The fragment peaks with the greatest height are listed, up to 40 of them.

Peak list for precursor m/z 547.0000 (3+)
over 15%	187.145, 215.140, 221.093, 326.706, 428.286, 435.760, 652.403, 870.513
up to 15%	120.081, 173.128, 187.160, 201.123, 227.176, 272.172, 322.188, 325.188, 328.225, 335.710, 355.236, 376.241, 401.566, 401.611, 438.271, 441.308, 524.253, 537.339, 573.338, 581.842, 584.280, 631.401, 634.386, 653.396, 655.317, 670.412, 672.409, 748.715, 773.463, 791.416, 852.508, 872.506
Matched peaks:
mz,ion
187.15,a(2)
201.12,y(2)-17
215.14,b(2)
227.18,internal II
328.23,b(3)
355.24,internal IIQ
428.29,y(4)
435.76,y(8)(2+)
441.31,b(4)
652.40,b(6)-18
653.40,b(6)-17
670.41,b(6)
672.41,y(6)
773.46,y(7)
852.51,y(8)-18
870.51,y(8)
Rank 1: TIIIQTVPTLMPLAK
Est. probability: 99%
Mods: none
Formula: C76H135N17O20S
Theoretical neutral mass: 1637.9790 Da
Mass error: -0.5 ppm
Explained intensity: 68%
Bond coverage: 8 of 14
Protein match: Cyclic AMP-dependent transcription factor ATF-6 alpha (ATF6, P18850)
Position in protein: 202-216

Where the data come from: The sample originates from Homo sapiens. Proteolysis: trypsin. Dissociation method: HCD.